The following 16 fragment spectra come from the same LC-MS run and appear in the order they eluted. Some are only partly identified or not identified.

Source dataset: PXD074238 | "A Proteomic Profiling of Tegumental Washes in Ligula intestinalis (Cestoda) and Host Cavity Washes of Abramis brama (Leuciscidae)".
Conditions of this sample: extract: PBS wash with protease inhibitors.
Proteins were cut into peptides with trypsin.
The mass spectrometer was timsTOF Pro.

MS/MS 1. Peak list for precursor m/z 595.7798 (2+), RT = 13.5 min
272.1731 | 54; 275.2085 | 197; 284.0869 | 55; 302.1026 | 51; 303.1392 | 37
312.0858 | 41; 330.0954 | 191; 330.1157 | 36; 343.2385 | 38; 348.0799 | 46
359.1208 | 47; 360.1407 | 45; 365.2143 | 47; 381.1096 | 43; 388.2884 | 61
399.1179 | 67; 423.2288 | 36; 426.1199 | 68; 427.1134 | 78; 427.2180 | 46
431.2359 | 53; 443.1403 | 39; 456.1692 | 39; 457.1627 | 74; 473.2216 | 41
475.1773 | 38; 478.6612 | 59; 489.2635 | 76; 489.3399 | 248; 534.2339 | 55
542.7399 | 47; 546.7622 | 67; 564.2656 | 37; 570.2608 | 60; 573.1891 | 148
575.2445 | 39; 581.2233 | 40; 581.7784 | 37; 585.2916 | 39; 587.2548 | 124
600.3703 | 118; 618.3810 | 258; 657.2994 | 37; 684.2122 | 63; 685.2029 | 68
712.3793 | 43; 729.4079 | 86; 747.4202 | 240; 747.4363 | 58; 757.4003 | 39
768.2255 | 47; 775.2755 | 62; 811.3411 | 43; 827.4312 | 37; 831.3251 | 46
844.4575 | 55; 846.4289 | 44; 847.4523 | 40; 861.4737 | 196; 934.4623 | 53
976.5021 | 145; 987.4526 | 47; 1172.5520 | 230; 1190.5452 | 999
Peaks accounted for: 275.2085 -> y2, 302.1026 -> a3, 312.0858 -> b3-H2O, 330.0954 -> b3, 359.1208 -> int DNE, 360.1407 -> int EET, 365.2143 -> y6-H2O²⁺, 388.2884 -> y3, 426.1199 -> b4-H2O, 427.1134 -> b4-NH3, 431.2359 -> y7²⁺, 473.2216 -> int EETI, 489.3399 -> y4, 573.1891 -> b5, 600.3703 -> y5-H2O, 618.3810 -> y5, 684.2122 -> b6-H2O, 685.2029 -> b6-NH3, 729.4079 -> y6-H2O, 747.4202 -> y6, 844.4575 -> y7-NH3, 861.4737 -> y7, 976.5021 -> y8
Match: [+27.9949]-ADDNEETIKK, probability 90%

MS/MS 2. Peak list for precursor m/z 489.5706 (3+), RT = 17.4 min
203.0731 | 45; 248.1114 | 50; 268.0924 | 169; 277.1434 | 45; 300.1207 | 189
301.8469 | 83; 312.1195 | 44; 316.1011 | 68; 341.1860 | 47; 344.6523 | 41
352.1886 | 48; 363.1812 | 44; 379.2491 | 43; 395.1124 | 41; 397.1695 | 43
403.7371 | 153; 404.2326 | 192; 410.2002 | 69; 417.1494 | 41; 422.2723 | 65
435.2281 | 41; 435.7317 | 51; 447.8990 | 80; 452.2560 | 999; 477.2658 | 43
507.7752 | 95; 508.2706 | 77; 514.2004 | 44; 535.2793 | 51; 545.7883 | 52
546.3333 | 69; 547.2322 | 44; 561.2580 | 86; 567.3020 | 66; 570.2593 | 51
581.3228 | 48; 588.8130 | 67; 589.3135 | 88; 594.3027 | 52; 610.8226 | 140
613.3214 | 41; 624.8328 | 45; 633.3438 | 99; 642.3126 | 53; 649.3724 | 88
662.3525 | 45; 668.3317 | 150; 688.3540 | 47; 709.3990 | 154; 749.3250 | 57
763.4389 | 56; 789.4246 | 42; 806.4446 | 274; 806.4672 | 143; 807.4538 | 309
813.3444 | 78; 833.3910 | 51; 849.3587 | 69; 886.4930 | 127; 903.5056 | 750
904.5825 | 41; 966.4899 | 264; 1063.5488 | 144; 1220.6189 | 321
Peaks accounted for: 316.1011 -> b3-H2O, 403.7371 -> y6²⁺, 417.1494 -> b4-H2O, 452.2560 -> y7²⁺, 507.7752 -> y8-H2O²⁺, 508.2706 -> y8-NH3²⁺, 546.3333 -> y4, 567.3020 -> y9²⁺, 610.8226 -> y10²⁺, 668.3317 -> y11²⁺, 709.3990 -> y5, 789.4246 -> y6-NH3, 806.4446 -> y6, 886.4930 -> y7-NH3, 903.5056 -> y7, 1220.6189 -> y10
Match: MDSTEPPYSQK[+14.0157]R[+14.0157], probability 85%

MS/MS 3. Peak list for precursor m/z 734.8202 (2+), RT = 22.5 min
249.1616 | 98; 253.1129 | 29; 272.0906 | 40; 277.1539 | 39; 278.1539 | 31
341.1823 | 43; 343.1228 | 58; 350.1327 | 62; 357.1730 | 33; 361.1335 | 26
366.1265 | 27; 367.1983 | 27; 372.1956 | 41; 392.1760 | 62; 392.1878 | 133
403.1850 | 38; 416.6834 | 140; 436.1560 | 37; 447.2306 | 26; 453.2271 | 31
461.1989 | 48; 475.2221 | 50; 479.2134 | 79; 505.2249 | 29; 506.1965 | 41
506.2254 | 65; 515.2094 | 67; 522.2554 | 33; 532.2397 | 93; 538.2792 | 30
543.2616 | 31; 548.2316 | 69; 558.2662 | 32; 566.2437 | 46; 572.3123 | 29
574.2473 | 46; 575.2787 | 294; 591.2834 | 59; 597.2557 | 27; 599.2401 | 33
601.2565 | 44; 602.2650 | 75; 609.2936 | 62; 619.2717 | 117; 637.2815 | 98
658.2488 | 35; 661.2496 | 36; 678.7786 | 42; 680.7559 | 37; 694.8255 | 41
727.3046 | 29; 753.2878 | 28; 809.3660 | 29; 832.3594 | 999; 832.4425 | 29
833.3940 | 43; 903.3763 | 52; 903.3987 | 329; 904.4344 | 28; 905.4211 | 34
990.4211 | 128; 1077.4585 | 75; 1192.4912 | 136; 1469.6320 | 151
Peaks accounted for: 249.1616 -> a2, 277.1539 -> b2, 361.1335 -> int N[+0.9840]SSA, 366.1265 -> int YN[+0.9840]S, 392.1760 -> b3, 416.6834 -> y7²⁺, 461.1989 -> b4-H2O, 479.2134 -> b4, 548.2316 -> b5-H2O, 566.2437 -> b5, 575.2787 -> y5, 619.2717 -> b6-H2O, 637.2815 -> b6, 658.2488 -> int PC[+57.0215]PTSD, 832.3594 -> y7, 903.3987 -> y8, 990.4211 -> y9, 1077.4585 -> y10, 1192.4912 -> y11
Match: LYN[+0.9840]SSAPC[+57.0215]PTSDR, probability 99%

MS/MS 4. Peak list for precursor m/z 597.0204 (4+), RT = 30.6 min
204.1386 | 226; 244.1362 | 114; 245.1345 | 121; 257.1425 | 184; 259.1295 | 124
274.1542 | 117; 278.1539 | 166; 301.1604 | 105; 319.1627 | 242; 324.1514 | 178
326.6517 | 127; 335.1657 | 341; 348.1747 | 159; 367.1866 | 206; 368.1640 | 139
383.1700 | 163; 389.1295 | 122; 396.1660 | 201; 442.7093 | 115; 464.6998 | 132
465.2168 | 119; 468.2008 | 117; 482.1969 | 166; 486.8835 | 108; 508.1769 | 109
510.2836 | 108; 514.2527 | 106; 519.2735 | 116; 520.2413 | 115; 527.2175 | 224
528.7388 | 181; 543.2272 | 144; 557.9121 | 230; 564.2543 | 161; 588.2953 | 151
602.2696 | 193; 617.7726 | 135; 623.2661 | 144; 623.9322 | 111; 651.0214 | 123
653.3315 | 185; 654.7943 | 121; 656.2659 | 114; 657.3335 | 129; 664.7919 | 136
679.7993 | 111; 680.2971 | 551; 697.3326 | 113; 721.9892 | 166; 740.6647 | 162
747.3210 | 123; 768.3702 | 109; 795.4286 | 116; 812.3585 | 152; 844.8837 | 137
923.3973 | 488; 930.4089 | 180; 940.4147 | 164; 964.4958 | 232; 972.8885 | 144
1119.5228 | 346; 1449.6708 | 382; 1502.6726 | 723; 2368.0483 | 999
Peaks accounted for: 319.1627 -> y3, 389.1295 -> int SADD, 396.1660 -> b3-NH3, 465.2168 -> y9²⁺, 468.2008 -> int HWGS, 519.2735 -> y5, 543.2272 -> b4-NH3, 656.2659 -> b11-NH3²⁺, 679.7993 -> y13²⁺, 680.2971 -> b5-NH3, 697.3326 -> b5, 844.8837 -> y16²⁺, 923.3973 -> b7-NH3, 940.4147 -> b7, 1502.6726 -> y15
Match: QFHFHWGSADDKGSEHTVN[+0.9840]GK, probability 90%

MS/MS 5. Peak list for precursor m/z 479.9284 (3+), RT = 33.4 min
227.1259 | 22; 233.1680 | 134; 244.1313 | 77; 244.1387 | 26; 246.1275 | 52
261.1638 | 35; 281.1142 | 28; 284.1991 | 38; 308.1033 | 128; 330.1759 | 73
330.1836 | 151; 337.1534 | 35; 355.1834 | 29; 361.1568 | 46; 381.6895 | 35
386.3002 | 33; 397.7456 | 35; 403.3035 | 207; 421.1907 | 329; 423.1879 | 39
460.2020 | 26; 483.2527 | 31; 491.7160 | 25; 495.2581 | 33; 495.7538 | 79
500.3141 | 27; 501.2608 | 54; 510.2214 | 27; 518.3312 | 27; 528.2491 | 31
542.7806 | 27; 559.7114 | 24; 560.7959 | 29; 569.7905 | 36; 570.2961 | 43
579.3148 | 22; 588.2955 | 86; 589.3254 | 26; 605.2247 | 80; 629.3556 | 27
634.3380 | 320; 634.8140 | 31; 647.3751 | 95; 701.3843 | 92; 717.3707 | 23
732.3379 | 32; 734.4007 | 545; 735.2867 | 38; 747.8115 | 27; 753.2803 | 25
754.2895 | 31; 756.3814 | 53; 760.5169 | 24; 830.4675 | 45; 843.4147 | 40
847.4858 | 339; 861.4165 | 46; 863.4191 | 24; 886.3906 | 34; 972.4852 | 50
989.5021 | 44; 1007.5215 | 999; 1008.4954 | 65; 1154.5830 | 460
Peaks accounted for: no ion series assigned
Match: unassigned

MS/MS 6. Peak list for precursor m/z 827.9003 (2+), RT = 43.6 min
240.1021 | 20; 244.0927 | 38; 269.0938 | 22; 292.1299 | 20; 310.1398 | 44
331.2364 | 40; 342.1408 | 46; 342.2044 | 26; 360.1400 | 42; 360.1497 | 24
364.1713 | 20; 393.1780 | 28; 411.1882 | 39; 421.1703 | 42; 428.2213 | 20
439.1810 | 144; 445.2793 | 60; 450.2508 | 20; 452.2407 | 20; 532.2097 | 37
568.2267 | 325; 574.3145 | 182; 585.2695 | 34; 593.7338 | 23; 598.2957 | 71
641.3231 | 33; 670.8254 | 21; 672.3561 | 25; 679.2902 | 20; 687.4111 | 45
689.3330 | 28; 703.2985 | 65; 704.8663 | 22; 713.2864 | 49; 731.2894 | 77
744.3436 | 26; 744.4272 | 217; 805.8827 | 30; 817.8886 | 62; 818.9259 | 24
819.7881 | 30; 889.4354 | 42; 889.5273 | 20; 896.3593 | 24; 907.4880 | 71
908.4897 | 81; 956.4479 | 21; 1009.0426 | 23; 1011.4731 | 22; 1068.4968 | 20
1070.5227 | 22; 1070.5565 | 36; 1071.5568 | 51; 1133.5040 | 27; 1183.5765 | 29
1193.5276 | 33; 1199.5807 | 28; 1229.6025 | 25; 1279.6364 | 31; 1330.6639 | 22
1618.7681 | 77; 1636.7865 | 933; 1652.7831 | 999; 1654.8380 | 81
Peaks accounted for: 310.1398 -> b3-NH3, 331.2364 -> y3, 360.1400 -> int TEE, 439.1810 -> b4-NH3, 445.2793 -> y4, 568.2267 -> b5-NH3, 574.3145 -> y5, 687.4111 -> y6, 731.2894 -> b6-NH3, 744.4272 -> y7, 907.4880 -> y8, 908.4897 -> y8+i, 1070.5565 -> y9, 1199.5807 -> y10
Match: QPTEEYYGIENLAK, probability 99%

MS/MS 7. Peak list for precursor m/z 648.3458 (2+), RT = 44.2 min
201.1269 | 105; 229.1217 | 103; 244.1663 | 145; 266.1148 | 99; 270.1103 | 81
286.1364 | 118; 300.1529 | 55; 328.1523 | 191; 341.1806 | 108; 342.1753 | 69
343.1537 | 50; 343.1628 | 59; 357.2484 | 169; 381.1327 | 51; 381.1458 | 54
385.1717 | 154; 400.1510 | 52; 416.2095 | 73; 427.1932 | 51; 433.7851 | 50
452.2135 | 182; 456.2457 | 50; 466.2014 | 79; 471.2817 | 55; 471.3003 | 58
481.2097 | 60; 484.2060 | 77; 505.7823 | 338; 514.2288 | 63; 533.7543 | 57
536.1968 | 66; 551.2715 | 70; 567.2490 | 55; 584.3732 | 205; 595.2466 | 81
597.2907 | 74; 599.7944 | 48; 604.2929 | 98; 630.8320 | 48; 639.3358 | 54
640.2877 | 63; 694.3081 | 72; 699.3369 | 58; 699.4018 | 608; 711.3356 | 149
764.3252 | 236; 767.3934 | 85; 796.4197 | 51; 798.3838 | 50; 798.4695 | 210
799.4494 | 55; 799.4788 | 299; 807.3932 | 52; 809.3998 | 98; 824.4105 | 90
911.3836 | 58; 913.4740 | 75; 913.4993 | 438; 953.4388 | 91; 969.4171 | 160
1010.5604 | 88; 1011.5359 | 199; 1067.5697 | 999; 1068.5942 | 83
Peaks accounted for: 201.1269 -> a2, 229.1217 -> b2, 244.1663 -> y2, 270.1103 -> int GPD, 286.1364 -> b3, 343.1628 -> int N[+0.9840]VQ, 357.2484 -> y3, 456.2457 -> int N[+0.9840]VQI, 505.7823 -> y9²⁺, 584.3732 -> y5, 597.2907 -> b6, 639.3358 -> p-H2O²⁺, 694.3081 -> b7-H2O, 699.4018 -> y6, 798.4695 -> y7, 913.4993 -> y8, 1010.5604 -> y9, 1067.5697 -> y10
Match: VEGPDVN[+0.9840]VQIPK, probability 95%; alternatively VEGPDVNVQ[+0.9840]IPK, probability 5%
The fragments leave the site open.

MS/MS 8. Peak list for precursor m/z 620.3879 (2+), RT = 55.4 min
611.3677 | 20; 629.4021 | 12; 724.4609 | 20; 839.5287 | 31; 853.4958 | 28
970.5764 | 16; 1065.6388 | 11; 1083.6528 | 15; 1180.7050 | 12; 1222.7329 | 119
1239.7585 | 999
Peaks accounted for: 611.3677 -> b5, 629.4021 -> y5, 724.4609 -> b6, 839.5287 -> y7, 970.5764 -> y8, 1065.6388 -> b9, 1083.6528 -> y9, 1239.7585 -> p
Match: RIMPLIIEVR, probability 90%

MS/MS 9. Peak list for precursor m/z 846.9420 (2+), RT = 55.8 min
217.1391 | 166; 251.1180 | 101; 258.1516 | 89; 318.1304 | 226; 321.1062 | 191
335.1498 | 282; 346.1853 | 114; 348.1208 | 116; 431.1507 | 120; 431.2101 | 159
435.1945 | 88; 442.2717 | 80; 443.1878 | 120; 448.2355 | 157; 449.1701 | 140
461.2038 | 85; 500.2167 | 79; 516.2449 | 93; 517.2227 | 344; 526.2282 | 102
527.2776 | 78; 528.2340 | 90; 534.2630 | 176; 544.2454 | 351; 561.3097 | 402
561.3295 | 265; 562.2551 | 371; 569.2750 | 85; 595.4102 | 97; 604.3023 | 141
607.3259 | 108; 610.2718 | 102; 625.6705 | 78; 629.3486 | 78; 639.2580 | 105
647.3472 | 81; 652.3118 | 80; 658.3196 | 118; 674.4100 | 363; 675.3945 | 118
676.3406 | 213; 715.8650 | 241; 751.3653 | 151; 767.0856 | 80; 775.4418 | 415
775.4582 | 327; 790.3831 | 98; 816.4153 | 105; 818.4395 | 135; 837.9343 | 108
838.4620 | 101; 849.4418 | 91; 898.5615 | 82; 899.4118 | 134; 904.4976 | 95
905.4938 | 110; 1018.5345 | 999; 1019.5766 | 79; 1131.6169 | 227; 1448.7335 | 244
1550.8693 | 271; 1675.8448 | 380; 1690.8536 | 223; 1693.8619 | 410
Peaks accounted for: no ion series assigned
Match: unidentified

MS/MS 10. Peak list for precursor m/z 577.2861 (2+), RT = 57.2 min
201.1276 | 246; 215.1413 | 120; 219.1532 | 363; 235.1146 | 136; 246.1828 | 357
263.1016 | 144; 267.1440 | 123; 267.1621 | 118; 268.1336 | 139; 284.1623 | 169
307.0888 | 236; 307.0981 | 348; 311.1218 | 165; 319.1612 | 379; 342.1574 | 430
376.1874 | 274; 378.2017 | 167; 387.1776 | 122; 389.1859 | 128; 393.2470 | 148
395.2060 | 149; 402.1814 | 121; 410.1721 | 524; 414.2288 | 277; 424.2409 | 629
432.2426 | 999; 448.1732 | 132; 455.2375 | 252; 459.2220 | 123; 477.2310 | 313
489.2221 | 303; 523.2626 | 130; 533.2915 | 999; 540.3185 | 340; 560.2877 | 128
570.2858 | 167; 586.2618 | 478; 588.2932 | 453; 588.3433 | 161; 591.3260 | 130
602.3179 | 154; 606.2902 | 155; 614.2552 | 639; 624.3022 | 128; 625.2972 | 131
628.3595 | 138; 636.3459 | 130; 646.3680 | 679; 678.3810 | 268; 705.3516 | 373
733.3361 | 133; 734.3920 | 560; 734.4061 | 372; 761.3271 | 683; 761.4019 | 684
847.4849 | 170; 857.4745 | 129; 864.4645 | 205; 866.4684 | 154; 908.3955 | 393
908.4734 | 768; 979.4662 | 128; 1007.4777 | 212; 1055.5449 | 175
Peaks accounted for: 246.1828 -> y2, 307.0888 -> b2, 342.1574 -> int GHF, 393.2470 -> y3, 424.2409 -> y7²⁺, 455.2375 -> int LGHF, 489.2221 -> int GHFF, 540.3185 -> y4, 586.2618 -> a5, 614.2552 -> b5, 733.3361 -> a6, 734.3920 -> y6, 761.3271 -> b6, 847.4849 -> y7, 908.3955 -> b7, 979.4662 -> a8, 1007.4777 -> b8
Match: [+27.9949]-YDLGHFFVK, probability 75%

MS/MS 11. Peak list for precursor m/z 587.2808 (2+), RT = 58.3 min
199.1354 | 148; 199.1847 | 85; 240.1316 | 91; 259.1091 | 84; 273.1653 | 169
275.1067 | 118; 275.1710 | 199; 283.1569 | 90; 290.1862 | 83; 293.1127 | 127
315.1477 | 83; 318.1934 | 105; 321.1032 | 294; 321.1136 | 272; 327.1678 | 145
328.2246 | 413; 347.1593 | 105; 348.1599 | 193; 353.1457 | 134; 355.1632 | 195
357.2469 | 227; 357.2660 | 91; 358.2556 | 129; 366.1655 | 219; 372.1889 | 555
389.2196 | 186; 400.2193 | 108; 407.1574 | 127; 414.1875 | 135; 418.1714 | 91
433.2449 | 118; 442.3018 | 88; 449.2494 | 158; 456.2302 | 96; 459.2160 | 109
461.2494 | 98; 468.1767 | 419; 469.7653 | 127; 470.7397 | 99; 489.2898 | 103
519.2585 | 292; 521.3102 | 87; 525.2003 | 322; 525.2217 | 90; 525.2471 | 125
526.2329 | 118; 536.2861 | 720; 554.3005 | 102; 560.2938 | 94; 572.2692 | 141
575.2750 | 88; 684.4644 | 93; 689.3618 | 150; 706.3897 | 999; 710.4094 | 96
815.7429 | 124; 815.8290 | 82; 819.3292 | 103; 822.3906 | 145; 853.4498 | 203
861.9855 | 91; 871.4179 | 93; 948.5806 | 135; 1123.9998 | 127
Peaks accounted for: 275.1710 -> y2, 293.1127 -> a2, 321.1032 -> b2, 372.1889 -> y3-NH3, 389.2196 -> y3, 468.1767 -> b3, 519.2585 -> y4-NH3, 525.2003 -> b4, 536.2861 -> y4, 689.3618 -> y6-NH3, 706.3897 -> y6, 853.4498 -> y7
Match: [+27.9949]-YEFGIFNQK, probability 90%

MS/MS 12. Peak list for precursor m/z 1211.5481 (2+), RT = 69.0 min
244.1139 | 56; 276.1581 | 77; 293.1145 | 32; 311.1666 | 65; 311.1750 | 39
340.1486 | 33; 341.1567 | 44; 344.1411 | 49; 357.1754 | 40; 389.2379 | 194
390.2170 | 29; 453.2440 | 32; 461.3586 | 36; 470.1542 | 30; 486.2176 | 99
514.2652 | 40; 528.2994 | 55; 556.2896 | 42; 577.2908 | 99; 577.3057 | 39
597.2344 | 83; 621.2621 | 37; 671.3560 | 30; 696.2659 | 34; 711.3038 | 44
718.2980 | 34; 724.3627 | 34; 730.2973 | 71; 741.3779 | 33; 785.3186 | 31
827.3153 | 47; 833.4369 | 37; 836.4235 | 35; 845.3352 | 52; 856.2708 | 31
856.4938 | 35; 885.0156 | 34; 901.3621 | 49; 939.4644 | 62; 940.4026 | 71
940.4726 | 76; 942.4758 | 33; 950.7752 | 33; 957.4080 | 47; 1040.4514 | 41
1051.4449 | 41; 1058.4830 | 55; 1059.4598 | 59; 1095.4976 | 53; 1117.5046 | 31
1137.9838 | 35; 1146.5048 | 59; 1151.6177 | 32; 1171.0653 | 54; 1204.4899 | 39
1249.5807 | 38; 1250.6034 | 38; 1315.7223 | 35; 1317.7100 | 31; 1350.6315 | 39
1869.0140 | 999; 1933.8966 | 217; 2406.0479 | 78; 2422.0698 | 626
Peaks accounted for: 276.1581 -> y2, 344.1411 -> b3, 389.2379 -> y3, 577.3057 -> y5, 724.3627 -> y6, 939.4644 -> y8, 940.4726 -> y8+i
Match: DDIEEKDLTEFFSQFGMIEK via the M+1 peak, probability 45%

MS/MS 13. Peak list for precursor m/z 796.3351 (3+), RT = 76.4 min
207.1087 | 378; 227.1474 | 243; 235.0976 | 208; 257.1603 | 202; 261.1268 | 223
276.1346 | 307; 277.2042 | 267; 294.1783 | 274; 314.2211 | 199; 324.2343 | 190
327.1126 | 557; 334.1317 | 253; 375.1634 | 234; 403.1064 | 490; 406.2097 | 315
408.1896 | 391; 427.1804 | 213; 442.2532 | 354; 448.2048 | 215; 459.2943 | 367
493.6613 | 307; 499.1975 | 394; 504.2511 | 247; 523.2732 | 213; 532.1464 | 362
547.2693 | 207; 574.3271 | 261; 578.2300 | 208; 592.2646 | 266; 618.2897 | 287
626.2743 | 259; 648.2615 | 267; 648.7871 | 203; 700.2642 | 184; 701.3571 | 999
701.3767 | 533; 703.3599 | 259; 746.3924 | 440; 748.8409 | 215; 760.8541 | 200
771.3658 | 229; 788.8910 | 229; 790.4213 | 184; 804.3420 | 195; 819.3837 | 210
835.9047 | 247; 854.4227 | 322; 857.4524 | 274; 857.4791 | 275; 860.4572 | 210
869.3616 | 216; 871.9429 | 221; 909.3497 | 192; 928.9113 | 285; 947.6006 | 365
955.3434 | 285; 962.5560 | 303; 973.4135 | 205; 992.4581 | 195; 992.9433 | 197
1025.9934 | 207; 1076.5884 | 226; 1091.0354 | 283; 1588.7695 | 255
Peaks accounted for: no ion series assigned
Match: unidentified

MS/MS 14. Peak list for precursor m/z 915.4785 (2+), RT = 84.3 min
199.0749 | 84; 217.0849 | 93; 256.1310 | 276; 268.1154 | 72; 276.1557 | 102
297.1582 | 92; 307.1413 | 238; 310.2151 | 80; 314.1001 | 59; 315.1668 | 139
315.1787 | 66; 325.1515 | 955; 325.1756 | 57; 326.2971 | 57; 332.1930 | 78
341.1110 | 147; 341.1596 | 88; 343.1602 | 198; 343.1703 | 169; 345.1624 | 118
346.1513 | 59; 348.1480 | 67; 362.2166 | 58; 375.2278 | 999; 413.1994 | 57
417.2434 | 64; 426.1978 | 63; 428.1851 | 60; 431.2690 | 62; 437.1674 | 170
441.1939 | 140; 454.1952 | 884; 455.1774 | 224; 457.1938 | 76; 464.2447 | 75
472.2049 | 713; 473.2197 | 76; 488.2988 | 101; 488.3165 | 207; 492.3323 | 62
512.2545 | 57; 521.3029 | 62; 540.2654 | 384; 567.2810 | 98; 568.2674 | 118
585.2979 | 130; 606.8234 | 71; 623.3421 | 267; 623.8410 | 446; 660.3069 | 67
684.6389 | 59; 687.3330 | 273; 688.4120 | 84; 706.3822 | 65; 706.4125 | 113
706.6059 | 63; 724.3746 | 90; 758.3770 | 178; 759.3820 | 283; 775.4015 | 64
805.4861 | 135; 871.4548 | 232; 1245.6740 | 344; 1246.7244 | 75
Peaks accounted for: 217.0849 -> int SE, 256.1310 -> b2, 276.1557 -> y2, 310.2151 -> int LPV, 315.1668 -> a3, 325.1515 -> b3-H2O, 343.1602 -> b3, 375.2278 -> y3, 431.2690 -> int VFAI, 454.1952 -> b4-H2O, 455.1774 -> b4-NH3, 472.2049 -> b4, 488.3165 -> y4, 540.2654 -> int PVDEV, 567.2810 -> b5-H2O, 568.2674 -> b5-NH3, 585.2979 -> b5, 623.3421 -> y11²⁺, 687.3330 -> int PVDEVF, 688.4120 -> y6-H2O, 706.4125 -> y6, 805.4861 -> y7, 1245.6740 -> y11
Match: [+27.9949]-INSELPVDEVFAIVEK, probability 90%

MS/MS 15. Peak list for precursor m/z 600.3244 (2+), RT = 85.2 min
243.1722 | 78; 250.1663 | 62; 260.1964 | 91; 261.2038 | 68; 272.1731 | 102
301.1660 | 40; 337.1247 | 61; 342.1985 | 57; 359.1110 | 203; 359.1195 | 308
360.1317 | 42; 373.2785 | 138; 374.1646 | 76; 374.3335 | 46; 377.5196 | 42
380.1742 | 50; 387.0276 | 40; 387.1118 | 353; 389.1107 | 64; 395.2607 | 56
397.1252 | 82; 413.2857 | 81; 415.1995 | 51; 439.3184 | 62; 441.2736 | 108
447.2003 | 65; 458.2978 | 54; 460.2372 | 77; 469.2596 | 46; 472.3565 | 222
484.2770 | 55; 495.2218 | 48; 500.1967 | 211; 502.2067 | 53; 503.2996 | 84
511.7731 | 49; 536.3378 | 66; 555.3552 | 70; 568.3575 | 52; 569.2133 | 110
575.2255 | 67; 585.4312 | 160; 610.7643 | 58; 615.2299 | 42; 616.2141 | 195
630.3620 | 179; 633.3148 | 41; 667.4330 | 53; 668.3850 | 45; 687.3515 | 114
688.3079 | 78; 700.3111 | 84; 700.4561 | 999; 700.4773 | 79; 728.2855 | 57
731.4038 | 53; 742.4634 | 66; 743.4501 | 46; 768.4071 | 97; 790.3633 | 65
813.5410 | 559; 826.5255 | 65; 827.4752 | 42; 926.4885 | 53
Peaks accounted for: 243.1722 -> y2-NH3, 260.1964 -> y2, 359.1195 -> a3, 373.2785 -> y3, 387.1118 -> b3, 415.1995 -> int WLD, 441.2736 -> int LDLV, 472.3565 -> y4, 500.1967 -> b4, 585.4312 -> y5, 615.2299 -> b5, 700.4561 -> y6, 813.5410 -> y7
Match: C[+39.9949]GWLDLVILK, probability 70%

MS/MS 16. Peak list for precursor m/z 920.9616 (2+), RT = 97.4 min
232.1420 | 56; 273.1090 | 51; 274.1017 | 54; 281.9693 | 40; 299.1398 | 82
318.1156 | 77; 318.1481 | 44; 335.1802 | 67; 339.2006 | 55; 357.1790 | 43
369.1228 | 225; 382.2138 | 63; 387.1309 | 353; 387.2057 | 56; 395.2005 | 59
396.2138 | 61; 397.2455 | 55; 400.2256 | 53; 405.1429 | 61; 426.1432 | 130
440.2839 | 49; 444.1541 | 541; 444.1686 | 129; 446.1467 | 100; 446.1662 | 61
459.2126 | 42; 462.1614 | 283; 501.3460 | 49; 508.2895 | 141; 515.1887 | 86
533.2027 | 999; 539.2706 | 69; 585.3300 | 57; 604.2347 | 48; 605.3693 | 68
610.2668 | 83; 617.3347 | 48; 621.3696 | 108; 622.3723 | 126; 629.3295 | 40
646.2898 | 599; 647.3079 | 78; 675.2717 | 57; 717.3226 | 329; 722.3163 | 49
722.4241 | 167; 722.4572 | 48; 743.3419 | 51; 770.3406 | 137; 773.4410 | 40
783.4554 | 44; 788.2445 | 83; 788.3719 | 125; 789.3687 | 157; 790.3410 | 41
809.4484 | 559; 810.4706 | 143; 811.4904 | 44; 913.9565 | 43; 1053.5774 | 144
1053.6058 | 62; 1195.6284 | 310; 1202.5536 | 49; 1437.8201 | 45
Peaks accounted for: 232.1420 -> y2, 318.1156 -> b3, 387.1309 -> b4-H2O, 387.2057 -> int IAAM, 395.2005 -> y3, 405.1429 -> b4, 444.1541 -> b5-H2O, 462.1614 -> b5, 508.2895 -> y4, 515.1887 -> b6-H2O, 533.2027 -> b6, 621.3696 -> y5, 646.2898 -> b7, 717.3226 -> b8, 722.4241 -> y6, 770.3406 -> b9-H2O, 788.3719 -> b9, 809.4484 -> y7, 1053.5774 -> y9, 1195.6284 -> y11, 1202.5536 -> b13-H2O
Match: SM[+15.9949]T[-18.0106]SGAIAAMLSTILYGR, probability 40%; alternatively S[-18.0106]M[+15.9949]TSGAIAAMLSTILYGR, probability 30%; alternatively SM[+15.9949]TS[-18.0106]GAIAAMLSTILYGR, probability 20%
The fragments leave the site open.